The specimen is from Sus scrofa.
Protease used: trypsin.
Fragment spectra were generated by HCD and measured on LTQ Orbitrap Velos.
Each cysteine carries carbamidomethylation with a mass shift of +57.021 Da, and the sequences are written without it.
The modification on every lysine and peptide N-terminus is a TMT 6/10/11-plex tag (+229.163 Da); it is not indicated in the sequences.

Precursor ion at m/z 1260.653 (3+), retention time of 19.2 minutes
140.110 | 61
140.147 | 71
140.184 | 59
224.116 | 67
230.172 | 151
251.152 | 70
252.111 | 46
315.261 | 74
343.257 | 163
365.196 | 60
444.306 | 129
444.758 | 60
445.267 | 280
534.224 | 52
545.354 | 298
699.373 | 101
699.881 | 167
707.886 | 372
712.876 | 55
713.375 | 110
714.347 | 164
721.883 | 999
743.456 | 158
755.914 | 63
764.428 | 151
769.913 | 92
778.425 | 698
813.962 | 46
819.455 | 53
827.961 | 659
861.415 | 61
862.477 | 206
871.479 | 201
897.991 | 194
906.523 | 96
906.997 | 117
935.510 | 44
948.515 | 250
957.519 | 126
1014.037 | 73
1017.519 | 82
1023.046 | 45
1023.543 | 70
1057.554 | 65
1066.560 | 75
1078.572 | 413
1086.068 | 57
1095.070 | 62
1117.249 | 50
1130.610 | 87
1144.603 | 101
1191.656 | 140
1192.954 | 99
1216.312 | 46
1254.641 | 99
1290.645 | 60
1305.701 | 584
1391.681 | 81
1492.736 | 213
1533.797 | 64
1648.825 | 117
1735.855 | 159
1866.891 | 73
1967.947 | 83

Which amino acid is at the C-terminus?
D = aspartate.

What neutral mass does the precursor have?
With 1.00728 as the proton mass, (m/z − 1.00728) × 3 = 3778.937 Da.

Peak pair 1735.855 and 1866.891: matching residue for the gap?
Delta = 131.036; match: methionine (M) (residue mass 131.040).

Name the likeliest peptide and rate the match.
LTTPTYGDLNHLVSATMSGVTTCLRFPGQLNAD
ID confidence: almost certain, 99%

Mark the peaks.
224.116	internal-NH-CO
230.172	tag ion
251.152	internal-HL
252.111	internal-NH
315.261	a1
343.257	b1
365.196	internal-LNH
444.306	b2
534.224	internal-PTYGD
545.354	b3
712.876	b11-H2O 2+
713.375	b11-NH3 2+
714.347	y7
721.883	b11 2+
743.456	b5
769.913	b12-NH3 2+
778.425	b12 2+
819.455	b13-NH3 2+
827.961	b13 2+
861.415	y8
862.477	b14-H2O 2+
871.479	b14 2+
897.991	b15-H2O 2+
906.523	b6
906.997	b15 2+
948.515	b16-H2O 2+
957.519	b16 2+
1014.037	b17-H2O 2+
1017.519	y9
1023.046	b17 2+
1023.543	b17 2+ iso1
1057.554	b18-H2O 2+
1066.560	b18 2+
1078.572	b8
1086.068	b19-H2O 2+
1095.070	b19 2+
1130.610	y10
1144.603	b20 2+
1191.656	b9
1254.641	parent-H2O 3+
1290.645	y11
1305.701	b10
1391.681	y12
1492.736	y13
1533.797	b26 2+
1648.825	y15
1735.855	y16
1866.891	y17
1967.947	y18

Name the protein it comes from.
Tubulin beta chain (TUBB, Q767L7), residues 217 to 249 (shared; other genes: 69).

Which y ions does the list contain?
y7, y8, y9, y10, y11, y12, y13, y15, y16, y17 and y18.